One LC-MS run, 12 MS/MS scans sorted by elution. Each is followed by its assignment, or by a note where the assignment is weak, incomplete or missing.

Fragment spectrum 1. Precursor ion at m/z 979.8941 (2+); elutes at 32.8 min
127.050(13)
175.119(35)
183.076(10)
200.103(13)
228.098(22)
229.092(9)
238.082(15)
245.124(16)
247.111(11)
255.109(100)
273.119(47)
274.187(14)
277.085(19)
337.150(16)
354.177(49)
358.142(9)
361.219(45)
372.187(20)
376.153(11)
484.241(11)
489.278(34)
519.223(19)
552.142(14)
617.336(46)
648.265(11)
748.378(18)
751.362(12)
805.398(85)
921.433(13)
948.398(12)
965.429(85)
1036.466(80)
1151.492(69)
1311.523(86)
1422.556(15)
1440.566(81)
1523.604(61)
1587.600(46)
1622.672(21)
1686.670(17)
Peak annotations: {"175.119": "y1", "245.124": "a2", "247.111": "internal-VM(ox)", "255.109": "b2-H2O", "273.119": "b2", "274.187": "y2", "277.085": "internal-M(ox)E", "354.177": "b3-H2O", "358.142": "internal-VM(ox)E-H2O", "361.219": "y3", "372.187": "b3", "376.153": "internal-VM(ox)E", "489.278": "y4", "519.223": "b4", "552.142": "internal-M(ox)EC(cam)D", "617.336": "y5", "648.265": "b5", "748.378": "y6", "805.398": "y7", "948.398": "y8-NH3", "965.429": "y8", "1036.466": "y9", "1151.492": "y10", "1311.523": "y11", "1422.556": "y12-H2O", "1440.566": "y12", "1523.604": "y13-CH4SO", "1587.600": "y13", "1622.672": "y14-CH4SO", "1686.670": "y14"}
Possible sequences: {"(cam)-NTVM(ox)EC(cam)DAC(cam)GMQQSVR": "more likely than not, 70%"}

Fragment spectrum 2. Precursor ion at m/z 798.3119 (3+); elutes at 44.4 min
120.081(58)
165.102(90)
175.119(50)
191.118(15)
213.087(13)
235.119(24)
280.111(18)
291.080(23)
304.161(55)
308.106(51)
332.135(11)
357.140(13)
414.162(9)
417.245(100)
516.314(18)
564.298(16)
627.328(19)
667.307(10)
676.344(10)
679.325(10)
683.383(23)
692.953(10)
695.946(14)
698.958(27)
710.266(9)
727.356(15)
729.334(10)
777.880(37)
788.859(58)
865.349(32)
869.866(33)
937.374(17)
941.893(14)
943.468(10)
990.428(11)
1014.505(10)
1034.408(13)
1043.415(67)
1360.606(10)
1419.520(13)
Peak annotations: {"120.081": "imm(F)", "175.119": "y1", "213.087": "internal-PD", "280.111": "a2", "304.161": "y2", "308.106": "b2", "357.140": "internal-PDGS", "417.245": "y3", "516.314": "y4", "676.344": "y5", "695.946": "y18³⁺", "865.349": "y14²⁺", "937.374": "y16²⁺", "1034.408": "y18-H2O²⁺", "1043.415": "y18²⁺"}
Possible sequences: {"FC(cam)PDGSPSEC(triox)HEHADC(cam)VLER": "less likely, 35%"}

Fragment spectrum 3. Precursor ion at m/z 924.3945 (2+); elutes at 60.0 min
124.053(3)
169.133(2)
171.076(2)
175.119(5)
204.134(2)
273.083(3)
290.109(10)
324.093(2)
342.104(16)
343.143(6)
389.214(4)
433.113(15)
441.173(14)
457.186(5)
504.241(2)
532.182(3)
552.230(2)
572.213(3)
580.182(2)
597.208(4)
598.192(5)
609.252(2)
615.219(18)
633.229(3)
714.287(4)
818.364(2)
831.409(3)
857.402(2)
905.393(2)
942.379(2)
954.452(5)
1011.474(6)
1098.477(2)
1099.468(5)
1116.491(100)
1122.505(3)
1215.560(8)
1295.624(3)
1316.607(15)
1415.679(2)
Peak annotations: {"175.119": "y1", "273.083": "b2", "389.214": "y3", "433.113": "b3", "504.241": "y4", "532.182": "b4", "615.219": "b5-H2O", "633.229": "b5", "714.287": "b6-H2O", "818.364": "y7", "905.393": "y8", "1098.477": "y10-H2O", "1099.468": "y10-NH3", "1116.491": "y10", "1215.560": "y11", "1316.607": "y12", "1415.679": "y13"}
Possible sequences: {"(carb)-DNC(cam)VTVPNSGQEDVDR": "highly likely, 85%"}
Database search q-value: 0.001
Protein match: Cartilage oligomeric matrix protein (COMP, P49747)

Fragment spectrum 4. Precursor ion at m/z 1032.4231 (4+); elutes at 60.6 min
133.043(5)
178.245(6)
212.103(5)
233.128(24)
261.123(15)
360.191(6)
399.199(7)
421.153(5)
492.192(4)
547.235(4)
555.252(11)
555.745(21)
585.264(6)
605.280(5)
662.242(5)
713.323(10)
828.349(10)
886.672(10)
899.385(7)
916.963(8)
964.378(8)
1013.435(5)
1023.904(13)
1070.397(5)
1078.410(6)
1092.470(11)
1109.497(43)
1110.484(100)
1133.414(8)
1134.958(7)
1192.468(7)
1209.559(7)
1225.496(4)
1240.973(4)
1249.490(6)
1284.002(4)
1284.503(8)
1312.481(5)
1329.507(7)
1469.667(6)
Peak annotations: {"133.043": "imm(C(cam))", "212.103": "internal-PN", "233.128": "internal-PY-CO", "261.123": "internal-PY", "360.191": "internal-PYV", "399.199": "y3", "421.153": "internal-C(cam)PY", "547.235": "y10-NH3²⁺", "555.745": "y10²⁺", "585.264": "y5", "605.280": "y11²⁺", "662.242": "b6", "713.323": "y6", "828.349": "y7", "899.385": "y8", "964.378": "b17²⁺", "1013.435": "y9", "1078.410": "b19²⁺", "1092.470": "y10-H2O", "1110.484": "y10", "1133.414": "b10", "1134.958": "b20²⁺", "1192.468": "b21²⁺", "1209.559": "y11", "1240.973": "b22-NH3²⁺", "1249.490": "b22²⁺", "1329.507": "b23²⁺", "1469.667": "y13"}
Possible sequences: {"IGDTC(cam)DNNQDIDEDGHQNNLDNC(cam)PYVPNAN(deam)QADHDK": "highly likely, 85%"}
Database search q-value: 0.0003
Protein match: Thrombospondin-1 (THBS1, P07996)

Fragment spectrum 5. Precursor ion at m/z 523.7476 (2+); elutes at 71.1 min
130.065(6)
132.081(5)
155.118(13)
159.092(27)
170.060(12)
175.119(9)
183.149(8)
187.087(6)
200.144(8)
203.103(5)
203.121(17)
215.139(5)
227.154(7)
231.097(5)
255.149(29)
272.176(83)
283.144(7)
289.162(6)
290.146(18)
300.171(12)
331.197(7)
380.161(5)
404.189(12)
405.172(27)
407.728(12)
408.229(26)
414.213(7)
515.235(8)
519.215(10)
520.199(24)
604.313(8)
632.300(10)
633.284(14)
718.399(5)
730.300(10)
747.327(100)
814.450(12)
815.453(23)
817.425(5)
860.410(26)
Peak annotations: {"159.092": "imm(W)", "175.119": "y1", "272.176": "a2", "290.146": "y2", "300.171": "b2", "405.172": "y3", "414.213": "b3", "515.235": "precursor-NH3²⁺", "520.199": "y4", "633.284": "y5", "730.300": "y6-NH3", "747.327": "y6", "860.410": "y7"}
Possible sequences: {"WINLDN(deam)N(deam)R": "highly likely, 95%"}
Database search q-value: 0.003
Protein match: Prolargin (PRELP, P51888)

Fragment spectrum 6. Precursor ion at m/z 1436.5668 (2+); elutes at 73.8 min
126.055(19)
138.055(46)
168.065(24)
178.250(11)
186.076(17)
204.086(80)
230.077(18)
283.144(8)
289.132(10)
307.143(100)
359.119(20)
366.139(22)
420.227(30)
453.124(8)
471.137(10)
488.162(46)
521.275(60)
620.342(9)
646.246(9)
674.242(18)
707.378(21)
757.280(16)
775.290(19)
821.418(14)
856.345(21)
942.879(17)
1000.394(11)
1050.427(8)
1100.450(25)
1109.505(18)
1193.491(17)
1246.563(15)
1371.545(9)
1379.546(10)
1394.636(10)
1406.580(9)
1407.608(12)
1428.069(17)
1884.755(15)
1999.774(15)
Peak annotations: {"230.077": "b2", "289.132": "y2-H2O", "307.143": "y2", "359.119": "b3", "420.227": "y3", "471.137": "b4-NH3", "488.162": "b4", "521.275": "y4", "620.342": "y5", "646.246": "a5", "674.242": "b5", "707.378": "y6", "757.280": "b6-H2O", "775.290": "b6", "821.418": "y7", "856.345": "b7-H2O", "1109.505": "y9", "1246.563": "y10", "1379.546": "y22²⁺"}
Possible sequences: {"NN(deam)EEWTVDSC(cam)TEC(cam)HC(cam)QNSVTIC(cam)K": "more likely than not, 80%", "N(deam)NEEWTVDSC(cam)TEC(cam)HC(cam)QNSVTIC(cam)K": "less likely, 20%"}
Protein match: Thrombospondin-1 (THBS1, P07996)

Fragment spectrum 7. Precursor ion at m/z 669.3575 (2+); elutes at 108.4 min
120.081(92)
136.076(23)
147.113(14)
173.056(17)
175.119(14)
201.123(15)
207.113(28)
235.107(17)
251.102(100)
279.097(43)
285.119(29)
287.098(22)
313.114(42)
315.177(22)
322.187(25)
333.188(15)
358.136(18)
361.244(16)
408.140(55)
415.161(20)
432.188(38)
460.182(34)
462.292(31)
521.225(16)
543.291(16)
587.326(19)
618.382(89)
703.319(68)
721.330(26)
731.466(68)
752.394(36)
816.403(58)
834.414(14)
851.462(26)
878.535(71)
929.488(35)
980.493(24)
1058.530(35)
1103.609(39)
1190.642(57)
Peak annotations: {"120.081": "imm(F)", "147.113": "y1", "207.113": "a2", "235.107": "b2", "313.114": "internal-SD(-h2o)GA", "361.244": "y3", "432.188": "a5", "460.182": "b5", "462.292": "y4", "618.382": "y6", "731.466": "y7", "878.535": "y8", "1103.609": "y11", "1190.642": "y12"}
Possible sequences: {"FSD(-h2o)GAFLGVTTLK": "highly likely, 85%"}
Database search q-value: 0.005
Protein match: Chondroadherin (CHAD, O15335)

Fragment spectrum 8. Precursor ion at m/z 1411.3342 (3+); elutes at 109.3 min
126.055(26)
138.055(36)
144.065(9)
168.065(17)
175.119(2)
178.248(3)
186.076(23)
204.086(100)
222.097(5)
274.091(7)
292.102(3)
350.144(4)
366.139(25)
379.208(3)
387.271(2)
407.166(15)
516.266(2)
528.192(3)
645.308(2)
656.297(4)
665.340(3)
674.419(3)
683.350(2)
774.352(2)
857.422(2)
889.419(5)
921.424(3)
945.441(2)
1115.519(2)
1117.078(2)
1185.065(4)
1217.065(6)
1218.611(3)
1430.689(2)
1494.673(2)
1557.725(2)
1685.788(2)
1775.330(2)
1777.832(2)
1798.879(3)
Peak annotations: {"175.119": "y1", "379.208": "y3", "516.266": "y4", "645.308": "y5", "665.340": "b6-H2O", "683.350": "b6", "774.352": "y6", "857.422": "y15-CH4SO²⁺", "889.419": "y15²⁺", "921.424": "y7", "1115.519": "b10", "1185.065": "y22-CH4SO²⁺", "1217.065": "y22²⁺", "1494.673": "y12", "1557.725": "b15", "1685.788": "b16", "1777.832": "y15", "1798.879": "b17"}
Possible sequences: {"TPFVTHPGYDTGNGIQLPGTSGQQPSVGQQM(ox)IFEEHGFR with an M+1 precursor": "highly likely, 85%"}
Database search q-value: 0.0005
Protein match: Fibronectin (FN1, P02751)

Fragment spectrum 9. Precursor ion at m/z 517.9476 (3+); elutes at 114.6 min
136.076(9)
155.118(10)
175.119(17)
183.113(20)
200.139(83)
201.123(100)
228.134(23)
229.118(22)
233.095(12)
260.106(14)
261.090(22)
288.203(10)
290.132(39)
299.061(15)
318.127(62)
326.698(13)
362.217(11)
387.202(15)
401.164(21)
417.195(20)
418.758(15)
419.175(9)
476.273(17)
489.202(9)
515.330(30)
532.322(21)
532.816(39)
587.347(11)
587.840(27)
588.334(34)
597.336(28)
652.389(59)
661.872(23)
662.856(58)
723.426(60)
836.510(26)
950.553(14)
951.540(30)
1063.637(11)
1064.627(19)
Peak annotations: {"175.119": "y1", "200.139": "a2", "201.123": "internal-LN(deam)-CO", "228.134": "b2", "229.118": "internal-LN(deam)", "233.095": "internal-MQ(deam)-CO", "261.090": "internal-MQ(deam)", "288.203": "y2", "326.698": "y5²⁺", "362.217": "y6²⁺", "418.758": "y7²⁺", "476.273": "y8²⁺", "489.202": "internal-MQ(deam)LN(deam)", "515.330": "y4", "532.816": "y9²⁺", "597.336": "y10²⁺", "652.389": "y5", "662.856": "y11²⁺", "723.426": "y6", "836.510": "y7", "951.540": "y8", "1064.627": "y9"}
Possible sequences: {"NLMQ(deam)LN(deam)LAHNILR": "almost certain, 98%"}
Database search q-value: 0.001
Protein match: Prolargin (PRELP, P51888)

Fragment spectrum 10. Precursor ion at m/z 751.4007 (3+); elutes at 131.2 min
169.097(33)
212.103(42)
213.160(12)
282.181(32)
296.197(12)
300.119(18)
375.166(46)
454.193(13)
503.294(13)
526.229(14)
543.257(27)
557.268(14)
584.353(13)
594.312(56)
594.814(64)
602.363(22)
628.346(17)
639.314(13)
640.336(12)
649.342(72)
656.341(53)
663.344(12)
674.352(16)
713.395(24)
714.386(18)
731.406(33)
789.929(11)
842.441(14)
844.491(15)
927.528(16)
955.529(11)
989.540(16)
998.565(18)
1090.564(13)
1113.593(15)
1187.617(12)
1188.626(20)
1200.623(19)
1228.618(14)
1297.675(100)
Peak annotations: {"169.097": "b2-H2O", "212.103": "internal-PN", "282.181": "b3-H2O", "300.119": "internal-PSD", "375.166": "internal-PNY", "454.193": "internal-PSDAT(-h2o)", "503.294": "y4", "543.257": "internal-PNYPA", "584.353": "y5-H2O", "602.363": "y5", "640.336": "y12-H2O²⁺", "649.342": "y12²⁺", "656.341": "b6-H2O", "674.352": "b6", "713.395": "y6-H2O", "731.406": "y6", "789.929": "y15²⁺", "842.441": "b8", "844.491": "y7", "927.528": "y8", "955.529": "b9", "998.565": "y9", "1113.593": "y10", "1200.623": "y11", "1297.675": "y12"}
Possible sequences: {"VSLPNYPAIPSDAT(-h2o)LEVQSLR": "highly likely, 90%"}
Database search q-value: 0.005
Protein match: Aggrecan core protein (ACAN, P16112)

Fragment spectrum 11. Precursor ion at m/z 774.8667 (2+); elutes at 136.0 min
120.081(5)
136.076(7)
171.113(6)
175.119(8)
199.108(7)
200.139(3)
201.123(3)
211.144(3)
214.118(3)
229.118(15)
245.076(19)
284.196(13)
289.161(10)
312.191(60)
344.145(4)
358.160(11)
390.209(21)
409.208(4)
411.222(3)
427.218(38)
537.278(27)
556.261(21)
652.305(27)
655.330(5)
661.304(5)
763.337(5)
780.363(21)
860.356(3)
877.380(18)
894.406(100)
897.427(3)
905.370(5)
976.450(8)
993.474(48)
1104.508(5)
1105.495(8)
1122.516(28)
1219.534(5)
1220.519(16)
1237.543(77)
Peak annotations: {"120.081": "imm(F)", "171.113": "a2", "175.119": "y1", "199.108": "b2", "201.123": "internal-ID-CO", "214.118": "internal-VN", "229.118": "internal-ID", "245.076": "internal-DE", "284.196": "a3", "289.161": "y2", "312.191": "b3", "344.145": "internal-DEV", "358.160": "internal-IDE", "390.209": "y3", "409.208": "b4-H2O", "427.218": "b4", "537.278": "y4", "556.261": "b5", "652.305": "y5", "655.330": "b6", "763.337": "y6-NH3", "780.363": "y6", "877.380": "y7-NH3", "894.406": "y7", "897.427": "b8", "976.450": "y8-NH3", "993.474": "y8", "1104.508": "y9-H2O", "1105.495": "y9-NH3", "1122.516": "y9", "1219.534": "y10-H2O", "1220.519": "y10-NH3", "1237.543": "y10"}
Possible sequences: {"(fo)-GLIDEVNQDFTNR": "highly likely, 90%"}
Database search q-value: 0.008
Protein match: Fibrinogen alpha chain (FGA, P02671)

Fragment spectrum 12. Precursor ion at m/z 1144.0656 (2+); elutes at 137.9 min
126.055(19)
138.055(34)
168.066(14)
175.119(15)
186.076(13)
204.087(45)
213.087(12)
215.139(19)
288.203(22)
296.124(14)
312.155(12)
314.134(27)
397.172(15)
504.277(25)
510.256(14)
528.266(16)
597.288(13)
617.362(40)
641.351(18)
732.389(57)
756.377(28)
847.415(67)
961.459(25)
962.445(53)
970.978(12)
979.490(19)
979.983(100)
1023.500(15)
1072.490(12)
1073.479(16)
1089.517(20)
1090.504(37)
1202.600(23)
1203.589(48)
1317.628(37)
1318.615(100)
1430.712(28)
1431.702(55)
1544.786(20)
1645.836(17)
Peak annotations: {"175.119": "y1", "215.139": "a2", "288.203": "y2", "296.124": "internal-PDT-H2O", "312.155": "b3-H2O", "314.134": "internal-PDT", "504.277": "y4", "528.266": "internal-PDTTL", "617.362": "y5", "641.351": "internal-PDTTLL", "732.389": "y6", "847.415": "y7", "961.459": "y8", "970.978": "y17-NH3²⁺", "979.490": "y17²⁺", "1072.490": "y9-NH3", "1089.517": "y9", "1202.600": "y10", "1317.628": "y11", "1430.712": "y12"}
Possible sequences: {"EISPDTTLLDLQNN(deam)DISELR": "almost certain, 98%"}
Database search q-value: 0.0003
Protein match: Biglycan (BGN, P21810)

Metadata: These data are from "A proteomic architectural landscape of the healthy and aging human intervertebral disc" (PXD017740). Taxonomy: Homo sapiens. The sample: material: intervertebral disc; extract: 4M guanidine hydrochloride extract, tryptic peptides; fraction: high pH reversed-phase fraction 2. Proteolysis: trypsin. Instrument: Orbitrap Fusion Lumos; fragmentation: HCD.